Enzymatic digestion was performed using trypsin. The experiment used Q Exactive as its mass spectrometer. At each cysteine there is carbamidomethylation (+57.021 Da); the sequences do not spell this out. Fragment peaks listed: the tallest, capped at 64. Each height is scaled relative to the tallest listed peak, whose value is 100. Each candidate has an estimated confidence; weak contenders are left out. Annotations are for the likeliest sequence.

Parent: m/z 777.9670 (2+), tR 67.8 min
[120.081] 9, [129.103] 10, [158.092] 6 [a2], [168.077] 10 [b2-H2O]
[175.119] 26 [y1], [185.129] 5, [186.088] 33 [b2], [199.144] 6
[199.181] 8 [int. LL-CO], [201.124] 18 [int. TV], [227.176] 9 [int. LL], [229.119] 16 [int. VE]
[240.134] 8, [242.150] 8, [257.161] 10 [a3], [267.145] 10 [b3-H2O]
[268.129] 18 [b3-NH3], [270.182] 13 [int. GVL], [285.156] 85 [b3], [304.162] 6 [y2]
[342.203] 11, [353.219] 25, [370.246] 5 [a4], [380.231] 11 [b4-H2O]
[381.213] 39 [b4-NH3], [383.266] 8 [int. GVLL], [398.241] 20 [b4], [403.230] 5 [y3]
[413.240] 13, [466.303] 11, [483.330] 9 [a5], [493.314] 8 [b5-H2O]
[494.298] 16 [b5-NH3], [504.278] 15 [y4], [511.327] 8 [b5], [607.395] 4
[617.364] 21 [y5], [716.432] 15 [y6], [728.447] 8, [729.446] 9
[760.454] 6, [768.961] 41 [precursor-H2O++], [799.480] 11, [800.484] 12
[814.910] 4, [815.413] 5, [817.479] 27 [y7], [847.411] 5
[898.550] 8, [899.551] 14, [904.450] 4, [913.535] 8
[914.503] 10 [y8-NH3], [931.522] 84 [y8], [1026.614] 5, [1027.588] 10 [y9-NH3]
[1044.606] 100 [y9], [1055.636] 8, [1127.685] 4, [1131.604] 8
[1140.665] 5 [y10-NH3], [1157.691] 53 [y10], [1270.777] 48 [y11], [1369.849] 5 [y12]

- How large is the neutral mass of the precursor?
  With 1.00728 as the proton mass, (m/z − 1.00728) × 2 = 1553.919 Da.

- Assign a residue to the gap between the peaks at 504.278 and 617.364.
  The separation is 113.086, consistent with leucine or isoleucine (L/I) at residue mass 113.084.

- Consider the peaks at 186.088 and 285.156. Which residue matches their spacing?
  They sit 99.068 apart, and that matches valine (V) (residue mass 99.068).

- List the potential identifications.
  1. QGVLLLNTVLTVER | 99%

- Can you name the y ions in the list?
  y1, y2, y3, y4, y5, y6, y7, y8, y9, y10, y11 and y12.

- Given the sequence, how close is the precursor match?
  Theoretical m/z = 777.9643, thus error = +3.4 ppm.